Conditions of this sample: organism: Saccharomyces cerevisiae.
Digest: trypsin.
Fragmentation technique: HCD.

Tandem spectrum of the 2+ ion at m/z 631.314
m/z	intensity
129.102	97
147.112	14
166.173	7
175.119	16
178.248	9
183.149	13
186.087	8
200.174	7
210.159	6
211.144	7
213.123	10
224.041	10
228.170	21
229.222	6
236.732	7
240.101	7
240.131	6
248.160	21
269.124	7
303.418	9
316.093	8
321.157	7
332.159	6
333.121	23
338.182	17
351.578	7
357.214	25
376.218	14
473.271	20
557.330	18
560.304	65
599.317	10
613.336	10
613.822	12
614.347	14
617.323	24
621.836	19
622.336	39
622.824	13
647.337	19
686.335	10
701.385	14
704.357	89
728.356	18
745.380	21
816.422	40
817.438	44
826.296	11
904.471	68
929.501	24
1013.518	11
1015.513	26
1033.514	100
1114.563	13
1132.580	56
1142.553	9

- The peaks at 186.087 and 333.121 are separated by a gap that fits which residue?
  The difference is 147.034, which corresponds to methionine (M) with oxidation, residue mass 147.035.

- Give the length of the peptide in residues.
  The peptide has 13 residues.

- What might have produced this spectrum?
  ANM(ox)LAQGSPAASK
Confidence in the match: 99%

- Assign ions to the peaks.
  y1-H2O: 129.102
y1: 147.112
b2: 186.087
b3-CH4SO: 269.124
b3-NH3: 316.093
b3: 333.121
y4: 376.218
y5: 473.271
y6: 560.304
y7-H2O: 599.317
y7: 617.323
y8-NH3: 728.356
y8: 745.380
y9: 816.422
y10: 929.501

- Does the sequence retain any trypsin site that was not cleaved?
  None present.

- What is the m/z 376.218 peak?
  The ion y4 gives the peak at m/z 376.218; it corresponds to the last 4 residues (AASK), charge 1+.